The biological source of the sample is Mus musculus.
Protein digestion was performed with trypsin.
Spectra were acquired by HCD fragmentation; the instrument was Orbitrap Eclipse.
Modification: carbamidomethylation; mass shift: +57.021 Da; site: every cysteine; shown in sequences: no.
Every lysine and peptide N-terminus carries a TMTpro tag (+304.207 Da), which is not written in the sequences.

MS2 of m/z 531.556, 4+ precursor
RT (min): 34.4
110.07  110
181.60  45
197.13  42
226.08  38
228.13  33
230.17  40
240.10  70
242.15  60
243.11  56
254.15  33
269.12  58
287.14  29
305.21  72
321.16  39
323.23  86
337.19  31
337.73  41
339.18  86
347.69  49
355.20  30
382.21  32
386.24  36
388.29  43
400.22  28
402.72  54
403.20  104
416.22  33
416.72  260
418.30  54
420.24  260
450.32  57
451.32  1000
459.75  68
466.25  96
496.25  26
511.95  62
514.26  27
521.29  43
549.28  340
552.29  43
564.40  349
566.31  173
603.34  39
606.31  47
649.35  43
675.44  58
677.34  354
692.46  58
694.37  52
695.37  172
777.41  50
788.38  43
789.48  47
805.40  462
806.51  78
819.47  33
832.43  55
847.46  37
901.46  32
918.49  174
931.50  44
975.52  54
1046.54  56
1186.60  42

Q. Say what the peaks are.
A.
mz,ion
451.32,y1 +K
564.40,y2 +L
692.46,y3 +Q
806.51,y4 +N
420.24,b1 +D
549.28,b2 +E
677.34,b3 +Q
805.40,b4 +Q
918.49,b5 +L
1046.54,b6 +Q
675.44,y3-NH3
789.48,y4-NH3
788.38,b4-NH3
901.46,b5-NH3
1186.60,b8-H2O
521.29,a2
649.35,a3
777.41,a4
228.13,int IN
242.15,int QL
243.11,int NQ
269.12,int QGT-H2O
287.14,int QGT
400.22,int LQGT
305.21,intact tag

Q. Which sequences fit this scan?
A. DEQQLQGTINQLK, 0.99

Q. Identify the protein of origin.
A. Early endosome antigen 1 (Eea1, Q8BL66), residues 953 to 965.